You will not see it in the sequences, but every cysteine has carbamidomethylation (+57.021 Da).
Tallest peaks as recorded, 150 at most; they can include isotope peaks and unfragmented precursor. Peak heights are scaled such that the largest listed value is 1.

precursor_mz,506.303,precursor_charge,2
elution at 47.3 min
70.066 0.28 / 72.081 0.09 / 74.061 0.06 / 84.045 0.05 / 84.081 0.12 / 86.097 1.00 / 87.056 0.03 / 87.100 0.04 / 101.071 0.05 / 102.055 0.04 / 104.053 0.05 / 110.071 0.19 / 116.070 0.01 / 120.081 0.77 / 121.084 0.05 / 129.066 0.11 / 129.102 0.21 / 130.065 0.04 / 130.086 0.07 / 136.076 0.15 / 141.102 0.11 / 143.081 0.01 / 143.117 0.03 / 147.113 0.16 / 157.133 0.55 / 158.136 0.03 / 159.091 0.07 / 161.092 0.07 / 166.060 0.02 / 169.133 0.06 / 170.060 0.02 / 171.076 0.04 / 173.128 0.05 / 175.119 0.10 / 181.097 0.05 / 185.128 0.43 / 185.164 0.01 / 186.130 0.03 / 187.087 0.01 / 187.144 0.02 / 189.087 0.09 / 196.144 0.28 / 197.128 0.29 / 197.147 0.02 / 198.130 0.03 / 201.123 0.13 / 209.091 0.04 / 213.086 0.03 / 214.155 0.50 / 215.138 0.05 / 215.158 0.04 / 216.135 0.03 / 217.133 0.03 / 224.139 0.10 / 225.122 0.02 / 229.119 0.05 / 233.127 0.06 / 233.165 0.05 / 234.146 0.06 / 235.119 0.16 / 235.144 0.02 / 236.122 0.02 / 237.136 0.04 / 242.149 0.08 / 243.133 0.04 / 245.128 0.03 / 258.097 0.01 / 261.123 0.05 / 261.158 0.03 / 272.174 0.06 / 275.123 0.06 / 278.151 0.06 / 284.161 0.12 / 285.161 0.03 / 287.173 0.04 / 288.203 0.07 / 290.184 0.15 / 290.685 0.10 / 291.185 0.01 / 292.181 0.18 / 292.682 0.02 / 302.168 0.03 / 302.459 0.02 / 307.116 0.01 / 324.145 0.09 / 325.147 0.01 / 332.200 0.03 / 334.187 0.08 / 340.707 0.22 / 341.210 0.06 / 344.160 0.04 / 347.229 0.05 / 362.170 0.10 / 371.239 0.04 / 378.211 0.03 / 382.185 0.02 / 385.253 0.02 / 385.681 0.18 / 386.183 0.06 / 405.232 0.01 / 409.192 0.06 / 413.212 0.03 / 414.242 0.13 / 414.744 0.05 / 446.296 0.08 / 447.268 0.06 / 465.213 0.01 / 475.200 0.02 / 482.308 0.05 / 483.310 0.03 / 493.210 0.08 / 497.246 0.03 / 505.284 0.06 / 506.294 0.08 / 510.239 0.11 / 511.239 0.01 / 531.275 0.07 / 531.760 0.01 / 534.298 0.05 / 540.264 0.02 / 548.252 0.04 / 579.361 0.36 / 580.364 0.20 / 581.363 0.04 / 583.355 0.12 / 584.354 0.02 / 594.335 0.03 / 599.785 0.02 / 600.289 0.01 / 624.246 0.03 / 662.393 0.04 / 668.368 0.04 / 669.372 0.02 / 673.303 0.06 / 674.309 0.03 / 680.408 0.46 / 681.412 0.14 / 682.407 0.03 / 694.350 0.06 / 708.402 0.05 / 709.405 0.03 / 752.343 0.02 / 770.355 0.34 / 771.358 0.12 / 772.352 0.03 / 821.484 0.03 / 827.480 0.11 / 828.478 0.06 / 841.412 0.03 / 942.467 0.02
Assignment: ALFPHVLSK, probability 99%
Formula: C49H78N12O11
Intensity explained: 50%
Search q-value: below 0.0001
Organism: Nasonia vitripennis
Measured neutral mass: 1010.591 Da
Order not shown by the fragments: A1-L2
Peak labels:
imm P 70.066
imm V 72.081
imm K-17 84.081
imm L/I 86.097
imm L/I M+1 87.100
imm H 110.071
imm F 120.081
imm F M+1 121.084
y1-18 129.102
y1-17 130.086
y1 147.113
a2 157.133
a2 M+1 158.136
int(LS-28) 173.128
b2 185.128
b2 M+1 186.130
int(LS) 201.123
y4-17^2+ 215.138
y2-18 216.135
int(FP-28) 217.133
int(LF-28) 233.165
y2 234.146
int(PH) 235.119
int(PH) M+1 236.122
int(HV) 237.136
int(FP) 245.128
int(LF) 261.158
y5^2+ 292.181
y5^2+ M+1 292.682
b3 332.200
int(PHV) 334.187
y6^2+ 340.707
y6^2+ M+1 341.210
y3 347.229
int(FPH) 382.185
y7-18^2+ 405.232
y7^2+ 414.242
y7^2+ M+1 414.744
y4 446.296
int(PHVL) 447.268
y5 583.355
y5 M+1 584.354
y6-18 662.393
y6 680.408
y6 M+1 681.412
y7 827.480
y7 M+1 828.478
Likely interfering peptide: QIPYTMMK/2 at m/z 506.25, with b2 242.149, y2 278.151, y3 409.192, y4 510.239, y5 673.303, y6 770.355

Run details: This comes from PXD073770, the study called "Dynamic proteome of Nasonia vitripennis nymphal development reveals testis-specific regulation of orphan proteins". The specimen is from Nasonia vitripennis. The enzyme used for digestion was trypsin. MS instrument: Q Exactive HF.